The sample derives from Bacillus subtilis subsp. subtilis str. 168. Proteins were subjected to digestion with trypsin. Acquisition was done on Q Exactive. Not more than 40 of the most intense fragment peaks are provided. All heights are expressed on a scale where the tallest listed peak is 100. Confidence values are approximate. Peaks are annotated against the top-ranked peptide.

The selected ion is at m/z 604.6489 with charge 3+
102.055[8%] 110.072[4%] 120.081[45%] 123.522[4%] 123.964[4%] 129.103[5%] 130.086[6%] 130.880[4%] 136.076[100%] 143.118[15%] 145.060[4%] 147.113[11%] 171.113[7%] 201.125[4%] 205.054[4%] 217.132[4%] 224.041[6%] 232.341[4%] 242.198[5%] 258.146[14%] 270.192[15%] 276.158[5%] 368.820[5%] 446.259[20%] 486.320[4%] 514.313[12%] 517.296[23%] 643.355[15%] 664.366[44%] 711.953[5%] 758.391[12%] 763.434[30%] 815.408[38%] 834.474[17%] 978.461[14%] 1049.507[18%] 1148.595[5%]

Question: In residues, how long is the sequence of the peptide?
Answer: It has 16 residues.

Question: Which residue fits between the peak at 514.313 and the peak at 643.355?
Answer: The gap amounts to 129.042; the matching residue is glutamate (E) at residue mass 129.043.

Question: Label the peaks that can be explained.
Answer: {"E immonium": 102.055, "F immonium": 120.081, "y1-H2O": 129.103, "y1-NH3": 130.086, "Y immonium": 136.076, "AV-CO internal": 143.118, "y1": 147.113, "AV internal": 171.113, "a2": 242.198, "y2-H2O": 258.146, "b2": 270.192, "y2": 276.158, "y4": 446.259, "a4": 486.320, "b4": 514.313, "y5": 517.296, "b5": 643.355, "y6": 664.366, "b6": 758.391, "y7": 763.434, "b7": 815.408, "y8": 834.474, "b8": 978.461, "b9": 1049.507, "b10": 1148.595}

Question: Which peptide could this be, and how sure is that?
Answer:
  RLPFEN(+0.98)GYAVFAGLEK (99%)

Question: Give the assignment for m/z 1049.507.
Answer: Peak m/z 1049.507 -> b9: the first 9 residues (RLPFENGYA), charge 1+.

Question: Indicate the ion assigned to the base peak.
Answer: At m/z 136.076: Y immonium, corresponding to the immonium ion of tyrosine.